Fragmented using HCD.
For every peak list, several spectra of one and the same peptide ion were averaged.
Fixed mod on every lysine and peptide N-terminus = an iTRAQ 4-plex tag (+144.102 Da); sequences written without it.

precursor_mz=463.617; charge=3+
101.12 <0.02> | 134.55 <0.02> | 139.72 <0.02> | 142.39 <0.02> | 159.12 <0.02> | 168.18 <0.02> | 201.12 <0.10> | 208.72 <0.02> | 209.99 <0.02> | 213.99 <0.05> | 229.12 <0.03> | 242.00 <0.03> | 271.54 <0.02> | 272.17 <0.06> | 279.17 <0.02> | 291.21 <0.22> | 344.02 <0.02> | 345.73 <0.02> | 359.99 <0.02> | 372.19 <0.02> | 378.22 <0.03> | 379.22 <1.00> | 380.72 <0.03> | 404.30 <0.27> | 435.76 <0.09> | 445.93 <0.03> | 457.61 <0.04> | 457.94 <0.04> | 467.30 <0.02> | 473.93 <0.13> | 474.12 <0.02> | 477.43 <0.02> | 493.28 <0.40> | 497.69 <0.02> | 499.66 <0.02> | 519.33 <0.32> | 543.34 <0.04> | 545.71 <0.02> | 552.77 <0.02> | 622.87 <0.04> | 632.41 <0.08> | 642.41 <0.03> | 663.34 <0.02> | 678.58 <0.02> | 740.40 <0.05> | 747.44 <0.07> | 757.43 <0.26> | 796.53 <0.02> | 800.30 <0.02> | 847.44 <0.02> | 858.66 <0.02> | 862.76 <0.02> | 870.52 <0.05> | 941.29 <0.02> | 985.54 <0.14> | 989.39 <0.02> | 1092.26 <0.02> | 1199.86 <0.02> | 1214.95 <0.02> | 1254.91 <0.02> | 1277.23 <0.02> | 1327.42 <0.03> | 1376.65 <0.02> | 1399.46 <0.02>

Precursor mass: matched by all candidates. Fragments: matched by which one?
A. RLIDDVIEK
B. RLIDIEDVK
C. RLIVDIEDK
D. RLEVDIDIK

D.

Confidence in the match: 99%
Fragment ions:
- internal EV-CO, 201.12
- internal EV, 229.12
- b3++, 272.17
- y1+, 291.21
- b5++, 379.22
- y2+, 404.30
- b6++, 435.76
- p-H2O+++, 457.61
- p-NH3+++, 457.94
- b7++, 493.28
- y3+, 519.33
- b3+, 543.34
- y4+, 632.41
- b4+, 642.41
- b5-NH3+, 740.40
- y5+, 747.44
- b5+, 757.43
- b6+, 870.52
- b7+, 985.54